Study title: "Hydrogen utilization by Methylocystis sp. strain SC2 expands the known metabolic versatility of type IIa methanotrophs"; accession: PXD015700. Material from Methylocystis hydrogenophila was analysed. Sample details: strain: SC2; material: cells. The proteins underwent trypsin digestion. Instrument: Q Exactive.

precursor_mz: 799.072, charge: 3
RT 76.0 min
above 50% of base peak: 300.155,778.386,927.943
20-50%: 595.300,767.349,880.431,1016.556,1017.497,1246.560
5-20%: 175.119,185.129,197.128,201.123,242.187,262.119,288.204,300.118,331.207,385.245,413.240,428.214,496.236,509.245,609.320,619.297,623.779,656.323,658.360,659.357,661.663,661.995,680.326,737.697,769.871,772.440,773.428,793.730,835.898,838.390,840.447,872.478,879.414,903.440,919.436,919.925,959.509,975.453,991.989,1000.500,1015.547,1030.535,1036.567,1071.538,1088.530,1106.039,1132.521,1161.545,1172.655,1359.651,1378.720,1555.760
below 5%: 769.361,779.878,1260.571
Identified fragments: 175.119 = y1 +R | 595.300 = y4 +AYW | 767.349 = y6 +GD | 880.431 = y7 +L | 1017.497 = y8 +H | 509.245 = y8^2+ | 1132.521 = y9 +D | 1246.560 = y10 +N | 623.779 = y10^2+ | 1359.651 = y11 +I | 680.326 = y11^2+ | 1555.760 = y13 +PV | 778.386 = y13^2+ | 835.898 = y14^2+ +D | 879.414 = y15^2+ +S | 927.943 = y16^2+ +P | 991.989 = y17^2+ +K | 1106.039 = y19^2+ +DL | 737.697 = y19^3+ | 185.129 = b2 +AI | 300.155 = b3 +D | 413.240 = b4 +L | 840.447 = b8 | 1036.567 = b10 +PV | 1378.720 = b13 +IND | 769.871 = y13-NH3^2+ | 919.436 = y16-NH3^2+ | 385.245 = a4 | 197.128 = internal-PV | 242.187 = internal-LK | 300.118 = internal-PSD | 428.214 = internal-KPSD | 609.320 = internal-PSDPVI
Leading candidate: AIDLKPSDPVINDHLGDAYWR, 0.99
Modified residues: none
Formula: C108H163N29O33
Explained intensity: 73%
Backbone bonds with an ion: 15 of 20
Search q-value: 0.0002
Precursor neutral mass: 2394.194 Da